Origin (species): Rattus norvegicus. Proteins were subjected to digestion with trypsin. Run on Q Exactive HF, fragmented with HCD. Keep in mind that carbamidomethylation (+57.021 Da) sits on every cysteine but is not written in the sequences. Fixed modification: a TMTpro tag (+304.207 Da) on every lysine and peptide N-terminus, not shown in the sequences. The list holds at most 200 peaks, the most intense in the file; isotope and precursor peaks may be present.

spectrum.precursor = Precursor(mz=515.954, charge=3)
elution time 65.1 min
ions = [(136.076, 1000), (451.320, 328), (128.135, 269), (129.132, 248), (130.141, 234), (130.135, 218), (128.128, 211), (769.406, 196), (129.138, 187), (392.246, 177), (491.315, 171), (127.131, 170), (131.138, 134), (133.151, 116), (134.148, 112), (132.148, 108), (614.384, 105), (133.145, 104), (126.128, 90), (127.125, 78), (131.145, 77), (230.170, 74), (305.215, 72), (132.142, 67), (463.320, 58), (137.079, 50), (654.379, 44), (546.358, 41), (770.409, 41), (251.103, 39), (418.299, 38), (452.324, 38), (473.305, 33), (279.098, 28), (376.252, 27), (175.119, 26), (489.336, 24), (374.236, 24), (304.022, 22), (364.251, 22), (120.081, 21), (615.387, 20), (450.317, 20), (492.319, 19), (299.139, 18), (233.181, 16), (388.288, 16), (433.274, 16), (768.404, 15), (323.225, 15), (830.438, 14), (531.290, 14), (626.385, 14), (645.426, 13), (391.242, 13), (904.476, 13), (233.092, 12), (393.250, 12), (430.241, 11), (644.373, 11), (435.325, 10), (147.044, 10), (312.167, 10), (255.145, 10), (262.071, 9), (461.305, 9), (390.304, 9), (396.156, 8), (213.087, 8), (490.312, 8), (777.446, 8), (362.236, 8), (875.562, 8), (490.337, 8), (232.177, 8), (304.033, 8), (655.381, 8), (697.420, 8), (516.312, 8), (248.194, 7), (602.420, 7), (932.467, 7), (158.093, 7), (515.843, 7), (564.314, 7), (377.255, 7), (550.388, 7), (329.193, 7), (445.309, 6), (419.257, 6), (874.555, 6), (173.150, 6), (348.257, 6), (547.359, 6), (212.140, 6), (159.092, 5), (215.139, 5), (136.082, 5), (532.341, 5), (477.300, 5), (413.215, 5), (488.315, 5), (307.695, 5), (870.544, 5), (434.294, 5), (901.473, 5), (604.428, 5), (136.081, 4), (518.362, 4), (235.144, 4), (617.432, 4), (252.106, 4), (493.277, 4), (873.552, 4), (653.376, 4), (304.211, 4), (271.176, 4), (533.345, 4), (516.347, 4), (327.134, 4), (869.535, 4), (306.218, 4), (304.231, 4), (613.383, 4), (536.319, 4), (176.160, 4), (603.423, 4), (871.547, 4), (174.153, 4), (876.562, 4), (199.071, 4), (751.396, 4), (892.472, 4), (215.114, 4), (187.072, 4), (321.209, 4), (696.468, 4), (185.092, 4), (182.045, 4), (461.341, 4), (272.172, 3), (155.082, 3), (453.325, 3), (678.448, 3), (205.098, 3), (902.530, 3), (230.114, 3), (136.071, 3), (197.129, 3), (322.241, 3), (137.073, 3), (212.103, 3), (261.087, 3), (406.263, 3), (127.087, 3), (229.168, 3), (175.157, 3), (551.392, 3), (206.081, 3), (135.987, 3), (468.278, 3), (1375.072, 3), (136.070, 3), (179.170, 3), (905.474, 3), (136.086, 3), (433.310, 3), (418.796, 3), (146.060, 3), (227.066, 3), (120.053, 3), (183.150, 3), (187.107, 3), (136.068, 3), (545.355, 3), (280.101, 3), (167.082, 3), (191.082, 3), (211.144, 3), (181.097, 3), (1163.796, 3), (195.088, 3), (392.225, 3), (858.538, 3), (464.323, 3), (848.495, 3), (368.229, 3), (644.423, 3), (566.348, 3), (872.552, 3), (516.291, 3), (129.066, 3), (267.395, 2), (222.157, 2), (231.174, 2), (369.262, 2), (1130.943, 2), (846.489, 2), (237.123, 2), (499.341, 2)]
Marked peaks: 451.320 = y1 +K | 614.384 = y2 +Y | 307.695 = y2++ | 777.446 = y3 +Y | 892.472 = y4 +D | 392.246 = b1 +S | 491.315 = b2 +V | 654.379 = b3 +Y | 769.406 = b4 +D | 932.467 = b5 +Y | 433.310 = y1-H2O | 434.294 = y1-NH3 | 473.305 = b2-H2O | 751.396 = b4-H2O | 364.251 = a1 | 463.320 = a2 | 626.385 = a3 | 904.476 = a5 | 251.103 = internal YD-CO | 279.098 = internal YD | 299.139 = internal YY-CO | 327.134 = internal YY | 136.076 = Y immonium | 305.215 = cleaved tag | 126.128 = tag reporter | 127.125 = tag reporter | 127.131 = tag reporter | 128.128 = tag reporter | 128.135 = tag reporter | 129.132 = tag reporter | 129.138 = tag reporter | 130.135 = tag reporter | 130.141 = tag reporter | 131.138 = tag reporter | 131.145 = tag reporter | 132.142 = tag reporter | 132.148 = tag reporter | 133.145 = tag reporter | 133.151 = tag reporter | 134.148 = tag reporter | 252.106 = internal YD-CO iso1 | 280.101 = internal YD iso1 | 306.218 = cleaved tag iso1 | 393.250 = b1 iso1 | 452.324 = y1 iso1 | 453.325 = y1 iso2 | 464.323 = a2 iso1 | 492.319 = b2 iso1 | 615.387 = y2 iso1 | 655.381 = b3 iso1 | 770.409 = b4 iso1 | 905.474 = a5 iso1
Peptide candidates:
  SVYDYYK	0.99
Modifications: only the fixed ones
Calculated monoisotopic mass: 1544.8372 Da
Share of listed intensity explained: 82%
Source protein: 2-Hydroxyacid oxidase 1 (Hao1, B0BNF9)
Residues: 22-28
Taxon: Rattus norvegicus
Observed mass: 1544.840 Da
Order not fixed by the main ion series: none
Further peaks fit a co-eluting peptide: LQVAGEITTGPR (3+, m/z 515.97): 175.119 = y1 | 272.172 = y2 | 329.193 = y3 | 430.241 = y4 | 531.290 = y5 | 546.358 = b2 | 644.373 = y6 | 645.426 = b3 | 830.438 = y8 | 901.473 = y9 | 902.530 = b6